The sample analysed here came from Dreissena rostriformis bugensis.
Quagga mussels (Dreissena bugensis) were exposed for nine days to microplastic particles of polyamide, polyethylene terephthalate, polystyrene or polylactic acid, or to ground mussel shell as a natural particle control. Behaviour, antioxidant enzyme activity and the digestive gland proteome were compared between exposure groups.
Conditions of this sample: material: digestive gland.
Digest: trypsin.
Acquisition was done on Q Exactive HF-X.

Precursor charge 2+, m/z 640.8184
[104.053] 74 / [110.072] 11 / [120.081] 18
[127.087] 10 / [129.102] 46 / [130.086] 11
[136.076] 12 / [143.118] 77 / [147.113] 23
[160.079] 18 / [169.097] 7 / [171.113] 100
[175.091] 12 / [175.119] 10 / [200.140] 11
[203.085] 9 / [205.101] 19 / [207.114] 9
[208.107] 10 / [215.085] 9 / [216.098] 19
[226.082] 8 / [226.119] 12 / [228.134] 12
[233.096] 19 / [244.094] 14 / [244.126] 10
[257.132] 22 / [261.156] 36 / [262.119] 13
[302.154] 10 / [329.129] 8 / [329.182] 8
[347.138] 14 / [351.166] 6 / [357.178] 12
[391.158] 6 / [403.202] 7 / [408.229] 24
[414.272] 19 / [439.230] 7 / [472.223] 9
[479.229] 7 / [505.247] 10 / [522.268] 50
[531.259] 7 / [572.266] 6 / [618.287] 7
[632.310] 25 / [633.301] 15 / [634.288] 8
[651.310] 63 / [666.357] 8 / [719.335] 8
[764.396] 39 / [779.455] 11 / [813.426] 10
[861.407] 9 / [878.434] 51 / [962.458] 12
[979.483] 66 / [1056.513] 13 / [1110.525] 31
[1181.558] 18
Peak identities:
mz,ion
171.113,b2
143.118,a2
104.053,Imm-M
979.483,y8
651.310,y5
878.434,y7
522.268,y4
129.102,y1-18
764.396,y6
261.156,y2
1110.525,y9
632.310,parent-17^2
408.229,y3
147.113,y1
205.101,int. MT-28
216.098,int. TN
233.096,int. MT
120.081,Imm-F
1181.558,y10
633.301,y5-18
244.094,int. EN
347.138,int. MTN
262.119,int. NF
175.091,int. AM-28
228.134,int. NI
962.458,y8-17
357.178,int. NIE
200.140,int. NI-28
130.086,y1-17
244.126,y2-17
302.154,b3
861.407,y7-17
215.085,int. MT-18
203.085,int. AM
329.129,int. MTN-18
329.182,int. TNI
634.288,y5-17
226.082,int. EN-18
403.202,b4
Possible sequences:
* VAMTNIENFNK (high)
Elemental formula: C55H89N15O18S; Calculated mass: 1279.6231 Da; Matched intensity: 80%; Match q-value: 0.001; Observed mass: 1279.622 Da; Cleavage: one end was not made by the enzyme; Residues the ladder does not order: none